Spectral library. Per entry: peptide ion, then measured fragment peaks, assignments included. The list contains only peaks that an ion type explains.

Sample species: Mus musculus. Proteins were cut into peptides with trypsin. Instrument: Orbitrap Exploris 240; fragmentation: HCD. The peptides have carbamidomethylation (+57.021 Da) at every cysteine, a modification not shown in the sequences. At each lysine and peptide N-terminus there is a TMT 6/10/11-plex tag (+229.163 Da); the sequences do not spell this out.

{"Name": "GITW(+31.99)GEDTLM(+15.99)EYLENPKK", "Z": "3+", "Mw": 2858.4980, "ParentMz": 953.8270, "masses": [230.166,830.572,719.380,501.315,1020.466,944.614,376.270,1121.511,415.791,1073.652,400.270,932.493,136.074,472.811,1234.595,1186.733,372.275,473.321,905.440,287.187,1103.500,537.330,733.519,1446.667,701.369,675.402,1561.877,776.401,1216.584,1317.632,877.446,593.871,1349.798,1478.838,1207.600,277.081,464.298,1206.605,302.093,887.431], "heights": [100,86,72,53,46,44,44,43,41,37,32,30,30,28,28,27,25,22,21,20,19,18,15,15,14,14,11,11,9,9,9,9,9,8,8,8,7,7,7,7], "label": ["intact tag","y3","b4","b3","b7","y4","y1","b8","y3++","y5","b2","precursor-CH4SO+++","immonium Y","y4++","b9","y6","a2","a3","b6","b1","b8-H2O","y5++","y2","b11-CH4SO","b4-H2O","y7++","y9-CH4SO","b5","b9-H2O","b10-CH4SO","a6","y6++","y7","y8","a9 13C","internal-M(+15.99)E","y4-NH3++","a9","internal-GED","b6-H2O"]}
Conf.: good, 90%